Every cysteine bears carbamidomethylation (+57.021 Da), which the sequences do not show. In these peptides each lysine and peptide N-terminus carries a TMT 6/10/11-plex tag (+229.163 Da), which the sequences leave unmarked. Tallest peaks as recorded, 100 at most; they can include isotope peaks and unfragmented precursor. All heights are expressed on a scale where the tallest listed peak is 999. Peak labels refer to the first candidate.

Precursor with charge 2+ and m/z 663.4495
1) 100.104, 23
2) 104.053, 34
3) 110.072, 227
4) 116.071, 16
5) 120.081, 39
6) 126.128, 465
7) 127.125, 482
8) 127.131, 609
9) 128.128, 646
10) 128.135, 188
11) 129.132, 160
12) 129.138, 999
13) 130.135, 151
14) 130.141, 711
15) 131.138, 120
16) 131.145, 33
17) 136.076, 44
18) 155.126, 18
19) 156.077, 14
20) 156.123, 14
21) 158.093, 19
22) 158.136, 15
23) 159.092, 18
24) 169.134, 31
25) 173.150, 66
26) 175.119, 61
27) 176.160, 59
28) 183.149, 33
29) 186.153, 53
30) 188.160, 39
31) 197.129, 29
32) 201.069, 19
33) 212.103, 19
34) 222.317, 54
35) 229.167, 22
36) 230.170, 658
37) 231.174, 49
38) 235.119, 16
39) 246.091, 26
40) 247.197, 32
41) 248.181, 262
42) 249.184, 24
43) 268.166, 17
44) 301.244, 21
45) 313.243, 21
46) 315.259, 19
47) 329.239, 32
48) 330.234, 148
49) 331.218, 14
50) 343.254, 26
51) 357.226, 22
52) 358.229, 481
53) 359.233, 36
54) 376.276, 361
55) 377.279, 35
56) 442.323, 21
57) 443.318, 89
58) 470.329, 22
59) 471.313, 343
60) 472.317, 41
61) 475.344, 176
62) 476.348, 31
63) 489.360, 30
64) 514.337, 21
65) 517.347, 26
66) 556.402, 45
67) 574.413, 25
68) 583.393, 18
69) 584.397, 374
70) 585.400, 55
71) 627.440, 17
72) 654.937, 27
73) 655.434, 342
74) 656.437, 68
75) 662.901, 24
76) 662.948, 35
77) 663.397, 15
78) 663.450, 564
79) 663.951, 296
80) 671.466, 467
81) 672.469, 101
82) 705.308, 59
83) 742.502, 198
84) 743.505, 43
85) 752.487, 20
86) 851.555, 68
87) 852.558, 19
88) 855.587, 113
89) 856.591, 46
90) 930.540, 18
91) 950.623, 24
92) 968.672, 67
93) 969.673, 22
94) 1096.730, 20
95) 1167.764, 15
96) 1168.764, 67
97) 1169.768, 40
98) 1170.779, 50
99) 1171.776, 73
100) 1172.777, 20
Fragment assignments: 376.276 -> y1 | 475.344 -> y2 | 574.413 -> y3 | 671.466 -> y4 | 742.502 -> y5 | 855.587 -> y6 | 968.672 -> y7 | 358.229 -> b1 | 471.313 -> b2 | 584.397 -> b3 | 655.434 -> b4 | 752.487 -> b5 | 851.555 -> b6 | 950.623 -> b7 | 330.234 -> a1 | 443.318 -> a2 | 556.402 -> a3 | 627.440 -> a4 | 654.937 -> p-NH3²⁺ | 663.450 -> p²⁺ | 169.134 -> internal-PV-CO | 197.129 -> internal-PV | 268.166 -> internal-APV | 230.170 -> tag ion | 126.128 -> tag reporter | 127.125 -> tag reporter | 127.131 -> tag reporter | 128.128 -> tag reporter | 128.135 -> tag reporter | 129.132 -> tag reporter | 129.138 -> tag reporter | 130.135 -> tag reporter | 130.141 -> tag reporter | 131.138 -> tag reporter | 131.145 -> tag reporter | 231.174 -> tag ion isotope | 359.233 -> b1 isotope | 377.279 -> y1 isotope | 472.317 -> b2 isotope | 476.348 -> y2 isotope | 585.400 -> b3 isotope | 656.437 -> b4 isotope | 663.951 -> p²⁺ isotope | 672.469 -> y4 isotope | 743.505 -> y5 isotope | 852.558 -> b6 isotope | 856.591 -> y6 isotope | 969.673 -> y7 isotope
ID: QILAPVVK
Estimated probability: 75%
Lower-ranked matches: QLLAPVVK [25%]
Observed mass: 1324.884 Da

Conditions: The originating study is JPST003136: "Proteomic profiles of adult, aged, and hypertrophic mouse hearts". The sample is from Mus musculus. Recorded for this sample: strain: C57BL/6J; material: heart left ventricle. The digestion used trypsin. Note that the data were acquired on Q Exactive with HCD fragmentation.